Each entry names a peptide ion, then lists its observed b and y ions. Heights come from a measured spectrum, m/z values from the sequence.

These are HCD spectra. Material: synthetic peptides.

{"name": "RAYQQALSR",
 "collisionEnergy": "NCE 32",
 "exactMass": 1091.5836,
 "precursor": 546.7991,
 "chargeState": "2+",
 "moz": [175.119, 228.146, 260.137, 262.151, 324.167, 359.685, 375.235, 391.209, 446.272, 459.743, 519.267, 574.331, 647.326, 702.389, 718.363, 831.447, 865.453, 918.479, 936.490],
 "ab": [100, 6, 8, 10, 24, 23, 6, 9, 14, 4, 24, 18, 37, 19, 58, 46, 38, 40, 76],
 "label": ["y(1)", "b(2)", "b(4)^2+", "y(2)", "b(5)^2+", "b(6)^2+", "y(3)", "b(3)", "y(4)", "b(8)^2+", "b(4)", "y(5)", "b(5)", "y(6)", "b(6)", "b(7)", "y(7)", "b(8)", "y(8)"]}

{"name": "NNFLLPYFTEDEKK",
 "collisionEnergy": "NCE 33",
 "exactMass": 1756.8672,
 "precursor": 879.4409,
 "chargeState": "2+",
 "moz": [147.113, 229.093, 275.208, 376.162, 404.250, 489.246, 519.277, 578.780, 602.330, 648.320, 749.368, 896.436, 1059.499, 1156.552, 1269.636, 1382.720, 1529.789],
 "ab": [3, 58, 4, 100, 5, 19, 5, 6, 3, 3, 8, 7, 5, 98, 27, 10, 3],
 "label": ["y(1)", "b(2)", "y(2)", "b(3)", "y(3)", "b(4)", "y(4)", "y(9)^2+", "b(5)", "y(5)", "y(6)", "y(7)", "y(8)", "y(9)", "y(10)", "y(11)", "y(12)"]}

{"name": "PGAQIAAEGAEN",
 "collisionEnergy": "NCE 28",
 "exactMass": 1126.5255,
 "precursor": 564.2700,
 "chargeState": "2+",
 "moz": [133.061, 226.119, 262.103, 354.177, 390.162, 467.261, 519.205, 538.298, 590.242, 609.336, 738.378, 795.400, 866.437, 995.479],
 "ab": [100, 6, 21, 52, 12, 52, 14, 47, 11, 44, 46, 47, 39, 37],
 "label": ["y(1)", "b(3)", "y(2)", "b(4)", "y(4)", "b(5)", "y(5)", "b(6)", "y(6)", "b(7)", "b(8)", "b(9)", "b(10)", "b(11)"]}

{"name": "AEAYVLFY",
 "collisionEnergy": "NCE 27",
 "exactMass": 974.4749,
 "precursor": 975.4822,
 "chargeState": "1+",
 "moz": [182.081, 201.087, 272.124, 329.150, 435.187, 442.234, 534.256, 541.302, 647.340, 704.365, 794.408],
 "ab": [2, 20, 81, 35, 99, 9, 100, 5, 54, 2, 13],
 "label": ["y(1)", "b(2)", "b(3)", "y(2)", "b(4)", "y(3)", "b(5)", "y(4)", "b(6)", "y(5)", "b(7)"]}

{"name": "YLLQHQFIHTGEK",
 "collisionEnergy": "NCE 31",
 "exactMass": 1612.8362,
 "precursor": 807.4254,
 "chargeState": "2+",
 "moz": [147.113, 276.155, 277.155, 333.177, 390.239, 416.222, 434.225, 518.297, 548.780, 571.283, 590.817, 612.810, 641.341, 655.356, 669.352, 669.851, 684.367, 725.894, 734.373, 783.415, 831.436, 930.483, 959.495, 1043.567, 1096.553, 1180.626, 1224.612, 1281.674, 1337.696, 1338.695, 1467.738],
 "ab": [14, 7, 100, 33, 22, 6, 62, 8, 39, 52, 6, 12, 5, 25, 62, 31, 25, 24, 33, 19, 40, 19, 38, 26, 79, 18, 20, 4, 18, 11, 3],
 "label": ["y(1)", "y(2)", "b(2)", "y(3)", "b(3)", "y(7)^2+", "y(4)", "b(4)", "y(9)^2+", "y(5)", "b(9)^2+", "y(10)^2+", "b(10)^2+", "b(5)", "y(11)^2+", "b(11)^2+", "y(6)", "y(12)^2+", "b(12)^2+", "b(6)", "y(7)", "b(7)", "y(8)", "b(8)", "y(9)", "b(9)", "y(10)", "b(10)", "y(11)", "b(11)", "b(12)"]}

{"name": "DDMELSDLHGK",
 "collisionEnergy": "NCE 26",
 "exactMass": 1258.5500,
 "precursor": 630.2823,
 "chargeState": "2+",
 "moz": [147.113, 204.134, 231.061, 341.193, 362.102, 449.735, 454.277, 491.144, 515.255, 569.304, 572.769, 604.228, 656.336, 691.260, 769.420, 806.287, 898.463, 919.371, 1029.503, 1056.430],
 "ab": [7, 26, 35, 17, 34, 6, 11, 57, 56, 14, 12, 11, 88, 6, 100, 5, 61, 4, 13, 13],
 "label": ["y(1)", "y(2)", "b(2)", "y(3)", "b(3)", "y(8)^2+", "y(4)", "b(4)", "y(9)^2+", "y(5)", "y(10)^2+", "b(5)", "y(6)", "b(6)", "y(7)", "b(7)", "y(8)", "b(8)", "y(9)", "b(9)"]}

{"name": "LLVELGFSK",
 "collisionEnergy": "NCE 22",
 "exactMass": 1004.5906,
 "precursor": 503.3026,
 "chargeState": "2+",
 "moz": [227.175, 234.145, 326.244, 381.213, 390.219, 438.235, 446.761, 455.286, 551.319, 568.370, 680.361, 779.430, 892.514],
 "ab": [83, 3, 10, 2, 14, 11, 4, 5, 11, 2, 26, 100, 9],
 "label": ["b(2)", "y(2)", "b(3)", "y(3)", "y(7)^2+", "y(4)", "y(8)^2+", "b(4)", "y(5)", "b(5)", "y(6)", "y(7)", "y(8)"]}

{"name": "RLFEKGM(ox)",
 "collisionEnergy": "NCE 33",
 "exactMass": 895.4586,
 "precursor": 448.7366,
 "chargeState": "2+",
 "moz": [166.053, 223.075, 270.192, 337.703, 351.170, 366.214, 480.212, 546.303, 627.281, 674.398, 731.420, 740.365],
 "ab": [60, 55, 10, 2, 14, 43, 5, 97, 6, 100, 41, 5],
 "label": ["y(1)", "y(2)", "b(2)", "b(5)^2+", "y(3)", "b(6)^2+", "y(4)", "b(4)", "y(5)", "b(5)", "b(6)", "y(6)"]}

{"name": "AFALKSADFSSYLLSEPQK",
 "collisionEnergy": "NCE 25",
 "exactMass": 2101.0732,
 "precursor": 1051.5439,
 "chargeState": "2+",
 "moz": [219.113, 290.150, 372.224, 403.234, 501.267, 531.329, 588.299, 618.361, 689.398, 701.383, 804.425, 814.467, 850.430, 906.973, 942.491, 977.530, 1016.025, 1064.562, 1125.557, 1151.594, 1298.663, 1401.705, 1413.690, 1484.727, 1514.789, 1571.759, 1601.821, 1699.854, 1730.864],
 "ab": [15, 90, 69, 34, 13, 12, 29, 16, 12, 19, 21, 15, 33, 21, 29, 8, 9, 10, 8, 30, 31, 10, 22, 44, 16, 100, 9, 32, 23],
 "label": ["b(2)", "b(3)", "y(3)", "b(4)", "y(4)", "b(5)", "y(5)", "b(6)", "b(7)", "y(6)", "b(8)", "y(7)", "y(15)^2+", "y(16)^2+", "y(17)^2+", "y(8)", "y(18)^2+", "y(9)", "b(11)", "y(10)", "y(11)", "b(13)", "y(12)", "y(13)", "b(14)", "y(14)", "b(15)", "y(15)", "b(16)"]}

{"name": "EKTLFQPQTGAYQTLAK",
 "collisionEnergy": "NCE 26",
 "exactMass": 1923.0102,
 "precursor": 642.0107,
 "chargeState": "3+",
 "moz": [147.113, 218.150, 258.145, 331.234, 359.193, 362.205, 374.205, 397.724, 422.732, 432.282, 472.277, 476.759, 486.761, 537.285, 540.788, 560.340, 589.314, 619.345, 653.344, 723.404, 747.404, 794.441, 833.944, 844.456, 851.462, 952.510, 972.515, 1080.568, 1177.621],
 "ab": [4, 7, 6, 3, 3, 7, 3, 1, 3, 7, 5, 6, 3, 5, 2, 10, 100, 9, 4, 23, 30, 14, 1, 2, 48, 53, 5, 4, 15],
 "label": ["y(1)", "y(2)", "b(2)", "y(3)", "b(3)", "y(6)^2+", "b(6)^2+", "y(7)^2+", "b(7)^2+", "y(4)", "b(4)", "y(9)^2+", "b(8)^2+", "b(9)^2+", "y(10)^2+", "y(5)", "y(11)^2+", "b(5)", "y(12)^2+", "y(6)", "b(6)", "y(7)", "y(15)^2+", "b(7)", "y(8)", "y(9)", "b(8)", "y(10)", "y(11)"]}